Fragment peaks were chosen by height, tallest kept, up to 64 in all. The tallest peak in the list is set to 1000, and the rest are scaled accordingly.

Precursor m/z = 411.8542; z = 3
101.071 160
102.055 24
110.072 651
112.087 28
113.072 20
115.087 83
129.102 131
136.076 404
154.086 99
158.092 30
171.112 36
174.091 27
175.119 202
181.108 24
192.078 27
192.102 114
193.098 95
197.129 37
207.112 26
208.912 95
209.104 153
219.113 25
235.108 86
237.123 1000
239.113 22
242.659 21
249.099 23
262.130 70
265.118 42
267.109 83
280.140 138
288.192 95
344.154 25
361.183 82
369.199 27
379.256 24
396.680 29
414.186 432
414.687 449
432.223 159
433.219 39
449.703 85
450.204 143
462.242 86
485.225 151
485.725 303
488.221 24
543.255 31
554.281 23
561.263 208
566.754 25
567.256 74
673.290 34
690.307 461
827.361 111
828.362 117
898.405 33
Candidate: TYAAHEEAGER (confidence 0.99)
Modifications: none | Formula: C51H76N16O20 | Calculated mass: 1232.5422 Da | Matched intensity: 74% | Bonds covered: 9 of 10 | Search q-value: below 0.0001 | Protein match: Glutamate synthase subunit beta (RAM_11745, A0A9R0U7L4) | Position in protein: 347-357 | Organism: Amycolatopsis mediterranei | Residues whose order the peaks leave open: G9-E10
Annotated peaks:
102.055	immonium E
110.072	immonium H
112.087	immonium R-NH3
136.076	immonium Y
158.092	y1-NH3+
175.119	y1+
181.108	int(AH-CO)
207.112	int(YA-CO)
209.104	int(AH)
235.108	int(YA)
237.123	a2+
239.113	int(HE-CO)
249.099	int(HE-H2O)
265.118	b2+
267.109	int(HE)
280.140	int(AAH)
344.154	y3-NH3+
361.183	y3+
414.186	y7++
414.687	y7++ isotope
432.223	y4+
449.703	y8++
485.225	y9++
543.255	y5-H2O+
561.263	y5+
566.754	y10++
673.290	b6+
690.307	y6+
827.361	y7+
828.362	y7+ isotope
898.405	y8+

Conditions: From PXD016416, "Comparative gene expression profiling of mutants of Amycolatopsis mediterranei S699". The material is from Amycolatopsis mediterranei S699. The sample: material: cells. Cleavage enzyme: trypsin. The spectra were recorded on Q Exactive.